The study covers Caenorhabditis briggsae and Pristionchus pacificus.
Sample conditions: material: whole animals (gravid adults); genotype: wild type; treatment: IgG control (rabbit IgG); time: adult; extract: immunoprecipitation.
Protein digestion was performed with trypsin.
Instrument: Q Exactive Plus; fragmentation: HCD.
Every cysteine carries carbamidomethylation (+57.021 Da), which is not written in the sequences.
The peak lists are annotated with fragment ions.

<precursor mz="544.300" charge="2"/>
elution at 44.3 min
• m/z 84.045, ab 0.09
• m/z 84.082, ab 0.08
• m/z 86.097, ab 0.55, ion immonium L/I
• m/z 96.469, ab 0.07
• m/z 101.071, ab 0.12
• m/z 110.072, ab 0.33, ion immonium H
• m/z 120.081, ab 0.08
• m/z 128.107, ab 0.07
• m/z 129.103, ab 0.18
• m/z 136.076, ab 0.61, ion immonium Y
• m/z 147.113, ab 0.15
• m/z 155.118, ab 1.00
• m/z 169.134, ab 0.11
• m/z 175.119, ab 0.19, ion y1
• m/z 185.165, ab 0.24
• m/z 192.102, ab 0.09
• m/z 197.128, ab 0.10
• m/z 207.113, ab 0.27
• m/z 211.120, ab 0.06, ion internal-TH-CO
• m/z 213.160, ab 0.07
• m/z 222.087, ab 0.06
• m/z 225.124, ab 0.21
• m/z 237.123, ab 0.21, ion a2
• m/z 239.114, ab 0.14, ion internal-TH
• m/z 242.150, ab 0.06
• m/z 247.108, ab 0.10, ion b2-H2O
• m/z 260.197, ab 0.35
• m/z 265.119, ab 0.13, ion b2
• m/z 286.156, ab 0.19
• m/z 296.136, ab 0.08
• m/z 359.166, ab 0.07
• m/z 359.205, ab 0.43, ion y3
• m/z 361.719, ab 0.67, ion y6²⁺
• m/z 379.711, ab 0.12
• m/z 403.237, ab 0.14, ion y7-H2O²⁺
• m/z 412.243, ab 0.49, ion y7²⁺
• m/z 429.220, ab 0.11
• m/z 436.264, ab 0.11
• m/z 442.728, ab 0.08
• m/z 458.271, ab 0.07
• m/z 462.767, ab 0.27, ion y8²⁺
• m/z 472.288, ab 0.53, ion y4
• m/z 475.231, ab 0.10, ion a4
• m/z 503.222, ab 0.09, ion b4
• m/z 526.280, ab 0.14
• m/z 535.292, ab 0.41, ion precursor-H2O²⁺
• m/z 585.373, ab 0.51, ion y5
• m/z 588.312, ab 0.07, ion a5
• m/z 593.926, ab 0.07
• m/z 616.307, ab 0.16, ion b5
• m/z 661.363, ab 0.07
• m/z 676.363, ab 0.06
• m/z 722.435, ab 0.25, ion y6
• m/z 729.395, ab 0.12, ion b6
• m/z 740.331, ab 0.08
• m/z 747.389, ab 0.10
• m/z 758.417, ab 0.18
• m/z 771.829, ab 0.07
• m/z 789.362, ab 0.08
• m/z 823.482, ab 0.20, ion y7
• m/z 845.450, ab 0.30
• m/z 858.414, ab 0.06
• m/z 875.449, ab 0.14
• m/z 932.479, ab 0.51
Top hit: YTTHLLPSR
Chance of being right: 99%
Molecular formula: C49H78N14O14; Calculated mass: 1086.5822 Da; Explained intensity: 53%; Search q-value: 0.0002; Source protein: 40S ribosomal protein S15a (WBGene00099830, A0A8R1UB60); Protein positions: 96-104; Protein's organism: Pristionchus pacificus; Observed mass: 1086.585 Da; Order taken from the database: P7-S8